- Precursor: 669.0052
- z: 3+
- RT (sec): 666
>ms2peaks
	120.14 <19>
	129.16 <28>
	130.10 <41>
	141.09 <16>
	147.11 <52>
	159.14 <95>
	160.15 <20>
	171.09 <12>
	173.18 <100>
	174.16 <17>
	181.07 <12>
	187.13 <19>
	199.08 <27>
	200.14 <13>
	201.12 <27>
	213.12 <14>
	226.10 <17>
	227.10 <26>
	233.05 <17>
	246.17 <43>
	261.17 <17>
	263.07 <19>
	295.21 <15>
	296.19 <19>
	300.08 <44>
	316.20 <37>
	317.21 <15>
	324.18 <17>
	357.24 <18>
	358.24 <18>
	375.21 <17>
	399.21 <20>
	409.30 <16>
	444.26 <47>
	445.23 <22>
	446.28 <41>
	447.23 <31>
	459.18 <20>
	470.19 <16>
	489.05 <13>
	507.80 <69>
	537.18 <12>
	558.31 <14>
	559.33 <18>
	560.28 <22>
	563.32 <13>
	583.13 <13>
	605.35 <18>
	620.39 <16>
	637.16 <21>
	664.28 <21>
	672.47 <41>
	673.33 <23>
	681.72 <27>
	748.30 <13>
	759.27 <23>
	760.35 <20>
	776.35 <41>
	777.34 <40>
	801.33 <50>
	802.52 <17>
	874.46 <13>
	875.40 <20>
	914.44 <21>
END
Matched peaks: 147.11 [y1 +K], 159.14 [y3^2 +GI], 559.33 [y5 +NQ], 875.40 [y16^2], 324.18 [b6^2], 776.35 [b7 +E], 296.19 [b3-H2O], 759.27 [b7-NH3], 129.16 [b2^2 or y1-H2O]
Candidate: KKGGEM[Oxidation]EILNNTDNQGIK 90%
Molecular formula: C82H141N25O31S
Calculated mass: 2003.9946 Da
Precursor mass error: -0.4 ppm
Intensity explained: 19%
Bond coverage: 6 of 17
Residues whose order the peaks leave open: G3-M6, I8-D13, N14-Q15, G16-I17

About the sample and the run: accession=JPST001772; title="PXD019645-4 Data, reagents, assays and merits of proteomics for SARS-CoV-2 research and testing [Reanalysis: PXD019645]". The proteins were cleaved with trypsin. Instrument: Orbitrap Fusion Lumos. The fragment scans are low resolution (about ±0.5 m/z).